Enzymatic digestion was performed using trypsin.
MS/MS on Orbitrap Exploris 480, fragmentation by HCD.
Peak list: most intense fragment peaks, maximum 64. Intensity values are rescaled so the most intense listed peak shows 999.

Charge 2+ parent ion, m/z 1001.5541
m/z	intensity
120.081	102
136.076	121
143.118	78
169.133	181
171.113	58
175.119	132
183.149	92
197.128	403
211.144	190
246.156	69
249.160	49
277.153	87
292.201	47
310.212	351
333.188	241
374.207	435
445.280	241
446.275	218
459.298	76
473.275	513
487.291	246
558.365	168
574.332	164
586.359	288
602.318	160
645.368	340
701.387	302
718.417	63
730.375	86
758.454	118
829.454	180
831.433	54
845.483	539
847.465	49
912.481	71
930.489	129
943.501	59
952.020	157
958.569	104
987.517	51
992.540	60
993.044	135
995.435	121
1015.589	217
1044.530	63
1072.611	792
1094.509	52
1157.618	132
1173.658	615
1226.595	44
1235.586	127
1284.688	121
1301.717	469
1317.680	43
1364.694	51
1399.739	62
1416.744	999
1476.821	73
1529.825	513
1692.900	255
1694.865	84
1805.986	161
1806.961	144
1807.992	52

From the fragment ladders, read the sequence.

The 2+ precursor ion, m/z 1001.5541, has neutral mass 2001.094 Da.

In the y series, reading runs from the C-terminus and begins at water plus a proton (19.018):
y1 175.119: +156.101 = R
y2 246.156: +71.037 = A
y3 333.188: +87.032 = S
y4 446.275: +113.087 = L/I
y5 574.332: +128.057 = Q
y6 645.368: +71.036 = A
y7 758.454: +113.086 = L/I
y8 845.483: +87.029 = S
y9 958.569: +113.086 = L/I
y10 1015.589: +57.020 = G
y11 1072.611: +57.022 = G
y12 1173.658: +101.047 = T
y13 1301.717: +128.059 = Q
y14 1416.744: +115.027 = D
y15 1529.825: +113.081 = L/I
y16 1692.900: +163.075 = Y
y17 1805.986: +113.086 = L/I
The whole peptide (MH+) lies 196.11 above the last y ion, matching maybe P + V; order not shown

b series, N-terminal end first, starting from the mass of a proton (1.007):
b2 197.128: +196.121 = maybe P + V; order not shown
b3 310.212: +113.084 = L/I
b4 473.275: +163.063 = Y
b5 586.359: +113.084 = L/I
b6 701.387: +115.028 = D
b7 829.454: +128.067 = Q
b8 930.489: +101.035 = T
b9 987.517: +57.028 = G
b10 1044.530: +57.013 = G
b11 1157.618: +113.088 = L/I

Reading, N- to C-terminus: (196.121 Da)LYLDQTGGLSLAQLSAR (unresolved stretches are given as masses). Each L may be isoleucine.

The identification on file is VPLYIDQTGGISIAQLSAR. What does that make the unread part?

- VP: calculated 196.121, observed 196.121
Total: 2001.089 Da calculated, 2001.094 Da from the precursor.

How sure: almost certain, 99%
Fragment matches: 136.076 (imm Y) | 143.118 (internal GI-CO) | 169.133 (a2+) | 171.113 (internal GI) | 175.119 (y1+) | 183.149 (internal PL-CO) | 197.128 (b2+) | 211.144 (internal PL) | 246.156 (y2+) | 249.160 (internal LY-CO) | 277.153 (internal LY) | 292.201 (b3-H2O+) | 310.212 (b3+) | 333.188 (y3+) | 374.207 (internal PLY) | 445.280 (a4+) | 446.275 (y4+) | 473.275 (b4+) | 487.291 (internal PLYI) | 558.365 (a5+) | 574.332 (y5+) | 586.359 (b5+) | 602.318 (internal PLYID) | 645.368 (y6+) | 701.387 (b6+) | 730.375 (internal PLYIDQ) | 758.454 (y7+) | 829.454 (b7+) | 845.483 (y8+) | 912.481 (b8-H2O+) | 930.489 (b8+) | 943.501 (y18-NH3++) | 952.020 (y18++) | 958.569 (y9+) | 987.517 (b9+) | 992.540 (parent-H2O++) | 993.044 (parent-NH3++) | 1015.589 (y10+) | 1044.530 (b10+) | 1072.611 (y11+) | 1157.618 (b11+) | 1173.658 (y12+) | 1284.688 (y13-NH3+) | 1301.717 (y13+) | 1416.744 (y14+) | 1529.825 (y15+) | 1692.900 (y16+) | 1805.986 (y17+)